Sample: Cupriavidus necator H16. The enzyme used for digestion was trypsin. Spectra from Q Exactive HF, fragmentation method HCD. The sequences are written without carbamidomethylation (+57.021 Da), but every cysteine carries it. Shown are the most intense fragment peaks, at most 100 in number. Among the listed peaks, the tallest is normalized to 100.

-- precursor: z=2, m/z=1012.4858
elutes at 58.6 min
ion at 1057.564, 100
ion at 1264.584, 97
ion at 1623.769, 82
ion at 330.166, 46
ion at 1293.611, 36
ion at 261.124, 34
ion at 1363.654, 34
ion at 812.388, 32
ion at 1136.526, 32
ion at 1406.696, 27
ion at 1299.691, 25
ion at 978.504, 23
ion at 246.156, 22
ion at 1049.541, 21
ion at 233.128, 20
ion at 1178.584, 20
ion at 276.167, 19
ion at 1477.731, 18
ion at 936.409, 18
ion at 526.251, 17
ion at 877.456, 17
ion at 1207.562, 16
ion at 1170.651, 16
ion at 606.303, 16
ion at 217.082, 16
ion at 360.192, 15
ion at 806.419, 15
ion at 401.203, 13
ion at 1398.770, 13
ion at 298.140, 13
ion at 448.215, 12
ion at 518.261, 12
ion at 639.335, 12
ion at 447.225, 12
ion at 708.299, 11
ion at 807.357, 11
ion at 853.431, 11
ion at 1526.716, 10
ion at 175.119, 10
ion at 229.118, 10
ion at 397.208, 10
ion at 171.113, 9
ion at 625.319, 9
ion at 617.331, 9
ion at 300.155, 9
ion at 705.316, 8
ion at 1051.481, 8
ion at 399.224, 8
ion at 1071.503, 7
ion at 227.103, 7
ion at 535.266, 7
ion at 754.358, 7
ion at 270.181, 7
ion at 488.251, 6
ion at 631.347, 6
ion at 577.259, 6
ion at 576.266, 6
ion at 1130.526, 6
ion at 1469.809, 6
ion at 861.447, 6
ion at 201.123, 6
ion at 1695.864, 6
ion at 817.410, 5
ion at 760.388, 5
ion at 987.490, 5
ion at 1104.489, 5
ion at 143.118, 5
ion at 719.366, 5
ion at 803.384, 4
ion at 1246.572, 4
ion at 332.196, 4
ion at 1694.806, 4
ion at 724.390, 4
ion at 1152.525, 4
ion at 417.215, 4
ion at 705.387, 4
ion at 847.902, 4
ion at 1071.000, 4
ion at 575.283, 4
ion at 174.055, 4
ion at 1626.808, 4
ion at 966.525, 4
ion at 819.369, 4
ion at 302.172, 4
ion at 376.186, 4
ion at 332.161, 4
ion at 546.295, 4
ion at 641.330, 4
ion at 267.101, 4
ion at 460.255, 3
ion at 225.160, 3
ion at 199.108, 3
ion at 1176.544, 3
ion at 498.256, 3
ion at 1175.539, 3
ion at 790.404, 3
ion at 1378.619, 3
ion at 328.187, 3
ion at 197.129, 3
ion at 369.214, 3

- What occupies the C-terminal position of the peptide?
  R = arginine.

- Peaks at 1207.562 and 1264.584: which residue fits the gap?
  gap=57.022; residue=glycine (G); residue mass=57.021

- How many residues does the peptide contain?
  19 amino acid residues.

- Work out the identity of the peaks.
  1264.584 y12 | 1623.769 y15 | 330.166 b3 | 1363.654 y13 | 812.388 y15²⁺ | 1136.526 y10 | 246.156 y2 | 936.409 y8 | 1207.562 y11 | 217.082 b2 | 360.192 internal PYV | 401.203 b4 | 448.215 y4 | 708.299 y6 | 1526.716 y14 | 175.119 y1 | 397.208 internal DLAP | 300.155 internal DLA | 488.251 internal PYVGA | 577.259 y5 | 817.410 b8 | 760.388 b7 | 803.384 y15-H2O²⁺ | 1246.572 y12-H2O | 1694.806 y16 | 417.215 internal PYVG | 847.902 y16²⁺ | 575.283 internal PYVGAS | 302.172 a3 | 332.161 internal APY | 498.256 b5

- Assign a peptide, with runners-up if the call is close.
  TDLAPYVGASLEVMESDAR
Conf.: 0.99